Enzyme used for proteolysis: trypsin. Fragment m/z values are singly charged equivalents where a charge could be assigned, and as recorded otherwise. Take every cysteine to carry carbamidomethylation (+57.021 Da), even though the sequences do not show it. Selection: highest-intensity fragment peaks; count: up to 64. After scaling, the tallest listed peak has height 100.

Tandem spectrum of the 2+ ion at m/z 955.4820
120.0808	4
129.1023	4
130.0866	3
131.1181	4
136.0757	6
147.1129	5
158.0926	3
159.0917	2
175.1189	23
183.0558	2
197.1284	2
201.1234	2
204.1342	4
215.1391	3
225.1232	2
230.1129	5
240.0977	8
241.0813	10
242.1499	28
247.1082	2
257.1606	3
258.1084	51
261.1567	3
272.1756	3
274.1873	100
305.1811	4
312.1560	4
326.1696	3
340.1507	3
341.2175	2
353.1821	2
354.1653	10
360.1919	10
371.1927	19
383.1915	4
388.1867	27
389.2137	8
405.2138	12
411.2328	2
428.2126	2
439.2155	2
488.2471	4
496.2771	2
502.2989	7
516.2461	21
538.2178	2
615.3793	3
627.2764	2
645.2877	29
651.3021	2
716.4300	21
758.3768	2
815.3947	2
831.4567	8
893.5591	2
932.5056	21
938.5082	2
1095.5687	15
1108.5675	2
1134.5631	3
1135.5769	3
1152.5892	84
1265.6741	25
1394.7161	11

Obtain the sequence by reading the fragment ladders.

Precursor neutral mass is 1908.949 Da (m/z 955.4820, charge state 2+).

The y ladder begins at 19.018 (water plus a proton) and is read from the C-terminus:
y1 175.1189: +156.1011 = R
y2 274.1873: +99.0684 = V
y3 389.2137: +115.0264 = D
y4 502.2989: +113.0852 = L/I
y5 615.3793: +113.0804 = L/I
y6 716.4300: +101.0507 = T
y7 831.4567: +115.0267 = D
y8 932.5056: +101.0489 = T
y9 1095.5687: +163.0631 = Y
y10 1152.5892: +57.0205 = G
y11 1265.6741: +113.0849 = L/I
y12 1394.7161: +129.0420 = E
Final y -> MH+: 515.24 = an unassigned stretch

From a start of one proton (1.007), the b ions read from the N-terminal end:
b(n) 388.1867: +387.1794 = an unassigned stretch
b(n) 516.2461: +128.0594 = Q
b(n) 645.2877: +129.0416 = E
b(n) 758.3768: +113.0891 = L/I
b(n) 815.3947: +57.0179 = G

Putting the steps together: [387.1794]QELGYTDTLLDVR. This is not a full sequence. Read L as L or I.

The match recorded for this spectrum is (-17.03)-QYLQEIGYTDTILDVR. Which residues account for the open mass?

(-17.03)-QYL weighs 387.179, for the gap of 387.1794.
Calculated mass 1908.947 Da; observed 1908.949 Da.

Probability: 99%
Labelled peaks: 175.1189 (y1 +R); 274.1873 (y2 +V); 389.2137 (y3 +D); 502.2989 (y4 +L); 615.3793 (y5 +I); 716.4300 (y6 +T); 831.4567 (y7 +D); 932.5056 (y8 +T); 1095.5687 (y9 +Y); 1152.5892 (y10 +G); 1265.6741 (y11 +I); 1394.7161 (y12 +E); 388.1867 (b3 +(-17.03)-QYL); 516.2461 (b4 +Q); 645.2877 (b5 +E); 758.3768 (b6 +I); 815.3947 (b7 +G); 158.0926 (y1-NH3); 257.1606 (y2-NH3); 627.2764 (b5-H2O); 247.1082 (a2); 360.1919 (a3); 488.2471 (a4); 197.1284 (int TI-H2O); 215.1391 (int TI); 230.1129 (int QE-CO); 240.0977 (int QE-H2O); 242.1499 (int LQ); 258.1084 (int QE); 353.1821 (int LQE-H2O); 371.1927 (int LQE); 405.2138 (int YLQ); 428.2126 (int QEIG); 136.0757 (imm Y)